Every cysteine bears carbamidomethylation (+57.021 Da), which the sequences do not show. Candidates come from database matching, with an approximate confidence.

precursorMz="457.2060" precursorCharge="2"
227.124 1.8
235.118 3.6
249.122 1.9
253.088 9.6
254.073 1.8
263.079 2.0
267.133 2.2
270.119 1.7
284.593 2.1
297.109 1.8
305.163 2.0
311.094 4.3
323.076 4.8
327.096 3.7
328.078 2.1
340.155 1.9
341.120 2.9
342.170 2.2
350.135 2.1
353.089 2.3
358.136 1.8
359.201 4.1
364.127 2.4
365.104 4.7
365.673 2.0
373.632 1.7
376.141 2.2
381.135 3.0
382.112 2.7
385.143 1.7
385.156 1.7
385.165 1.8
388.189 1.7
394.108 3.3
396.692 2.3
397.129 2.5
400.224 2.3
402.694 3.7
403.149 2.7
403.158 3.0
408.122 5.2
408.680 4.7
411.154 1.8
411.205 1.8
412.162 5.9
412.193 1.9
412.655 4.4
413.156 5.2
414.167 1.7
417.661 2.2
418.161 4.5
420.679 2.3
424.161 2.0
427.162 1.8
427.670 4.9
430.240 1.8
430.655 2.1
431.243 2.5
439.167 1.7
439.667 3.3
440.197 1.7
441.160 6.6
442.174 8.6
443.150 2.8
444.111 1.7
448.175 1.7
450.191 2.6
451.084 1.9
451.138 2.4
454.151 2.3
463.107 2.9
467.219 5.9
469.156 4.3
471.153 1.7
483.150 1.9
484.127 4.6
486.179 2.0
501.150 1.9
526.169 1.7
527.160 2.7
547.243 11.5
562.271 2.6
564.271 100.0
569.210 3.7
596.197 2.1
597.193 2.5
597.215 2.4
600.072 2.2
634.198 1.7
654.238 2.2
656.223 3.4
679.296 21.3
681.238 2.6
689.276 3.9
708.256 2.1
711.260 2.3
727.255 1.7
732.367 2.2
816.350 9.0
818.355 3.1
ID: PHDPYER, probable
Formula: C40H56N12O13; Monoisotopic mass: 912.4090 Da; Explained intensity: 39%; Neutral mass: 912.397 Da; Peptide ends: one end was not made by the enzyme; Residues whose order the peaks leave open: Y5-R7
Matched peaks: 467.219: y3; 564.271: y4; 679.296: y5; 340.155: y5^2; 816.350: y6; 408.680: y6^2; 235.118: b2; 450.191: y3-NH3; 547.243: y4-NH3

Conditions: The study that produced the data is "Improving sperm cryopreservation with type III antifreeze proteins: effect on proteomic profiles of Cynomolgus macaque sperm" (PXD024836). The digest was prepared with trypsin. The experiment used timsTOF Pro as its mass spectrometer.